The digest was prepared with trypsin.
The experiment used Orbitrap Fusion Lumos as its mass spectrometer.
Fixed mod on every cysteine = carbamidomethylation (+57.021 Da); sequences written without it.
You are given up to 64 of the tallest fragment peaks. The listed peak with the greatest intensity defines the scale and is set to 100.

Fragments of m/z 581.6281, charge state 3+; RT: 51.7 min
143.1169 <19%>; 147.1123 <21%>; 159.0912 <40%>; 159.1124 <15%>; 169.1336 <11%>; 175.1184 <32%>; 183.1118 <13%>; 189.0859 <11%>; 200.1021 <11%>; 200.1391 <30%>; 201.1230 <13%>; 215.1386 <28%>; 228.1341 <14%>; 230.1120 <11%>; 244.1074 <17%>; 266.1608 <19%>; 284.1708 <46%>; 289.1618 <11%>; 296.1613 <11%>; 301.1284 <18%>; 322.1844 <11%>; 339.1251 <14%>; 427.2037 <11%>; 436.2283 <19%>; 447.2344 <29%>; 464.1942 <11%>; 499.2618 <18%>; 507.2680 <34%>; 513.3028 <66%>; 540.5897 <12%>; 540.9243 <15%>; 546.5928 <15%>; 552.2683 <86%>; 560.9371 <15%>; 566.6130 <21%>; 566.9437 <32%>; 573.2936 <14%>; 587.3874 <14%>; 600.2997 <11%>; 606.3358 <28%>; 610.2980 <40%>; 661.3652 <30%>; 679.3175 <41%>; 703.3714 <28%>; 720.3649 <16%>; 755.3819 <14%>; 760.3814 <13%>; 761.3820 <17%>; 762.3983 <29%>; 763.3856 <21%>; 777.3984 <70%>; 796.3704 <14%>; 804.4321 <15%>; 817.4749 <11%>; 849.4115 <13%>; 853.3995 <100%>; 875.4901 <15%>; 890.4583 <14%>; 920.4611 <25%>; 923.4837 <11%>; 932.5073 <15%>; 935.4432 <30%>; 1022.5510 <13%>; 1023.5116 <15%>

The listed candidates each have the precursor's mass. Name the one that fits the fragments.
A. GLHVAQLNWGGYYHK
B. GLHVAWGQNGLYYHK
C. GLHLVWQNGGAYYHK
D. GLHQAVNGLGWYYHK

GLHQAVNGLGWYYHK, candidate D.

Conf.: 99%
Peak assignments:
ion	m/z
y1	147.11
y2	284.17
y3	447.23
y4	610.30
y5	796.37
y6	853.40
y6++	427.20
y8	1023.51
b4	436.23
b5	507.27
b6	606.34
b8	777.40
y2-H2O	266.16
b8-NH3	760.38
a2	143.12
internal-GLG	228.13
internal-YYH	464.19
immonium W	159.09